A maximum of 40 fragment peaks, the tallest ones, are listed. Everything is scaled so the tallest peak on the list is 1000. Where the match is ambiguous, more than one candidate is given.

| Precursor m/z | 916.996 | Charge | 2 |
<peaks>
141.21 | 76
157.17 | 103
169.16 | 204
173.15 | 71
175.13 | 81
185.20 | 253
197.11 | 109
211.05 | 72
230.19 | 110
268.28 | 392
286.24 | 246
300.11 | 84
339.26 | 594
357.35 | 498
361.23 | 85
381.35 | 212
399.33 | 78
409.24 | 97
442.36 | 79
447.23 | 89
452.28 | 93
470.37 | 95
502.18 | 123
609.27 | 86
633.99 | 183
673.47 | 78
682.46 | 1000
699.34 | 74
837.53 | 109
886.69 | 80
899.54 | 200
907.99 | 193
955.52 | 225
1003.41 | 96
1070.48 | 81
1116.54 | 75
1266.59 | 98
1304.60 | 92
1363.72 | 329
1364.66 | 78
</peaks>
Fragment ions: 361.23 = y3, 699.34 = y6, 955.52 = y9, 1070.48 = y10, 1266.59 = y12, 633.99 = y12^2, 1363.72 = y13, 682.46 = y13^2, 185.20 = b2, 399.33 = b4, 470.37 = b5, 230.19 = y2-H2O, 673.47 = y13-H2O^2, 381.35 = b4-H2O, 452.28 = b5-H2O, 1116.54 = b12-H2O, 157.17 = a2, 442.36 = a5, 907.99 = precursor-H2O^2, 1364.66 = y13+i
Suggested sequence: IAITAPPVDGQANSHLTK
Probability correct: 85%
PTMs: none | Calculated mass: 1831.9792 Da | Share of listed intensity explained: 51% | Observed mass: 1831.977 Da | Stretches of unproven order: I1-A2, I3-T4, P7-V8, G10-A12, N13-H15, L16-K18

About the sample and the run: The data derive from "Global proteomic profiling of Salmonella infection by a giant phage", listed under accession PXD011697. The origin of the sample is Salmonella phage SPN3US. Sample conditions: material: cells; medium: M9CA medium with glucose. The sample was digested using trypsin. Instrument of acquisition: Orbitrap Fusion Lumos. The fragment scans are low resolution (about ±0.5 m/z).